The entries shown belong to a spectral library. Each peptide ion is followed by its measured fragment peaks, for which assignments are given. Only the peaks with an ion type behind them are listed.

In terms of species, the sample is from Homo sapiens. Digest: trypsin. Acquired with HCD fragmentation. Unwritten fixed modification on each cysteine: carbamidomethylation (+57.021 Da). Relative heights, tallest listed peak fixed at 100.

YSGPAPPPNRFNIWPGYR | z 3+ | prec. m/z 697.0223
155.081 7 GP internal
159.091 1 imm(W)
169.097 2 PA internal
175.119 7 y(1)
223.108 3 a(2)
224.104 2 SGP-H2O internal
226.118 6 GPA internal
242.113 3 SGP internal
251.103 2 b(2)
290.113 2 b(3)-H2O
313.151 6 SGPA internal
323.173 1 GPAP internal
476.215 2 b(5)
492.258 3 y(4)
519.267 2 b(10)²⁺
678.327 2 y(5)
710.363 11 y(11)²⁺
758.895 24 y(12)²⁺
798.909 8 y(13)-NH3²⁺
807.421 100 y(13)²⁺
842.938 11 y(14)²⁺
891.464 8 y(15)²⁺
891.963 11 y(15)²⁺ isotope
919.975 20 y(16)²⁺
963.493 13 y(17)²⁺
Estimated confidence: 99%

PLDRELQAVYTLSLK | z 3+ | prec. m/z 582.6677
101.072 29 imm(Q)
102.056 15 imm(E)
129.103 44 y(1)-H2O
130.087 29 y(1)-NH3
136.076 72 imm(Y)
143.118 100 AV-CO internal
147.113 51 y(1)
171.113 38 AV internal
173.130 21 LS-CO internal
183.150 55 a(2)
197.130 12 TL-H2O internal
201.124 29 LS internal
211.145 14 b(2)
215.140 7 TL internal
229.118 9 LD internal
260.198 19 y(2)
306.163 19 b(5)²⁺
347.230 30 y(3)
362.706 15 b(6)²⁺
426.734 66 b(7)²⁺
460.316 10 y(4)
462.252 51 b(8)²⁺
561.365 34 y(5)
576.992 12 p-NH3³⁺
724.421 90 y(6)
768.425 32 y(13)²⁺
823.492 23 y(7)
824.970 38 y(14)²⁺
825.468 50 y(14)²⁺ isotope
852.458 19 b(7)
894.538 32 y(8)
923.498 41 b(8)
1022.565 18 b(9)
Estimated confidence: 99%

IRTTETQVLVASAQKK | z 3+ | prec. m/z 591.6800
101.072 35 imm(Q)
102.056 11 imm(E)
127.087 9 b(2)-NH3²⁺
129.103 100 y(1)-H2O
130.087 19 y(1)-NH3
147.113 27 y(1)
212.103 11 ASA-H2O internal
230.114 8 ASA internal
275.208 14 y(2)
342.688 10 b(6)-H2O²⁺
358.172 8 ASAQ internal
415.722 7 b(7)²⁺
561.337 20 y(5)
601.332 23 b(5)
632.374 37 y(6)
684.367 17 b(6)-H2O
702.381 13 b(6)
731.443 30 y(7)
802.448 12 a(7)
830.438 57 b(7)
844.527 18 y(8)
901.510 29 a(8)
929.507 33 b(8)
Estimated confidence: 99%

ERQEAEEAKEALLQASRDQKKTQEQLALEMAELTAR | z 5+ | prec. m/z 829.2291
101.072 15 imm(Q)
102.056 27 a(1)
175.119 39 y(1)
200.140 18 AK internal
201.087 20 EA internal
243.134 15 LE internal
246.156 14 y(2)
347.204 24 y(3)
460.288 44 y(4)
543.253 15 b(4)
589.331 51 y(5)
591.774 27 b(10)-H2O²⁺
600.776 29 b(10)²⁺
614.287 23 b(5)
636.293 25 b(11)²⁺
660.368 91 y(6)
743.326 41 b(6)
749.386 15 b(13)²⁺
791.408 100 y(7)
872.370 71 b(7)
902.440 13 y(8)-H2O
915.414 15 a(8)
920.450 98 y(8)
943.409 71 b(8)
1033.536 77 y(9)
1071.507 15 b(9)
1104.568 63 y(10)
1217.659 21 y(11)
Estimated confidence: 99%

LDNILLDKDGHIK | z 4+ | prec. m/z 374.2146
110.071 10 imm(H)
129.102 85 y(1)-H2O
130.086 43 y(1)-NH3
147.112 100 y(1)
195.087 12 GH internal
199.180 64 IL-CO internal
200.139 46 NI-CO internal
201.123 34 a(2)
202.082 10 DN-CO internal
227.175 28 IL internal
227.642 13 y(4)²⁺
228.134 19 NI internal
229.118 41 b(2)
230.077 52 DN internal
244.129 13 DK internal
260.196 48 y(2)
308.170 13 GHI internal
310.114 28 DGH internal
326.135 9 b(3)-NH3
340.689 10 y(6)-NH3²⁺
343.160 81 b(3)
349.203 34 y(6)²⁺
397.256 12 y(3)
406.716 35 y(7)²⁺
423.196 14 DGHI internal
428.249 25 a(4)
438.208 12 KDGH internal
454.250 9 y(8)-H2O²⁺
454.276 31 y(4)
456.243 10 b(4)
463.257 55 y(8)²⁺
519.799 29 y(9)²⁺
551.292 16 y(5)-H2O
569.302 51 y(5)
697.398 41 y(6)
812.424 70 y(7)
925.507 21 y(8)
Estimated confidence: 99%